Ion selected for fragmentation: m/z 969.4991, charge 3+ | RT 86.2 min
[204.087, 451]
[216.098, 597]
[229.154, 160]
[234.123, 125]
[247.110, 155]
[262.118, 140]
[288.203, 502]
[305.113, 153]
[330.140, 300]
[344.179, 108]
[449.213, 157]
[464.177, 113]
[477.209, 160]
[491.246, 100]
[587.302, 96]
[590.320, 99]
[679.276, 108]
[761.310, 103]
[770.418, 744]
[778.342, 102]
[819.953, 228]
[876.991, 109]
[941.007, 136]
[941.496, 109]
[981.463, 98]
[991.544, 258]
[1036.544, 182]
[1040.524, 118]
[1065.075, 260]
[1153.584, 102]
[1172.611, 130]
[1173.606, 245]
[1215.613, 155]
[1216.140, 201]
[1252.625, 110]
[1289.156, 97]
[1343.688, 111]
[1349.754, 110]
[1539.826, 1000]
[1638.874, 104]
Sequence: SQNFSDVFTELVPVAVHQALASYDIR (99%)
PTMs: none | Chemical formula: C131H200N34O41 | Calculated monoisotopic mass: 2905.4610 Da | Backbone bonds with an ion: 14 of 25 | From protein: BRO1 domain-containing protein (PSYICH_LOCUS7960, A0A9P0CPY3) | Position in protein: 183-208 | Species: Psylliodes chrysocephalus | Precursor neutral mass: 2905.475 Da | Termini: one end was not made by the enzyme | Order taken from the database: S1-Q2, S5-D6, E10-L11, P13-V14, A15-V16, Q18-Y23, I25-R26
Fragment annotation: [(288.203, "y2"), (1036.544, "y9"), (1173.606, "y10"), (587.302, "y10++"), (1343.688, "y12"), (1539.826, "y14"), (770.418, "y14++"), (1638.874, "y15"), (819.953, "y15++"), (941.007, "y17++"), (991.544, "y18++"), (1065.075, "y19++"), (1289.156, "y23++"), (216.098, "b2"), (330.140, "b3"), (477.209, "b4"), (679.276, "b6"), (778.342, "b7"), (1252.625, "b23++"), (761.310, "b7-NH3"), (449.213, "a4"), (234.123, "int. NF-CO"), (262.118, "int. NF"), (344.179, "int. TEL"), (464.177, "int. NFSD"), (491.246, "int. FTEL")]

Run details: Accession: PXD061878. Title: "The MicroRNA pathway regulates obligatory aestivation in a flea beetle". The biological material was derived from Psylliodes chrysocephalus. Recorded for this sample: material: whole body, adult females (pool of 4). Digestion protease: trypsin. Instrument and fragmentation method: Q Exactive, HCD.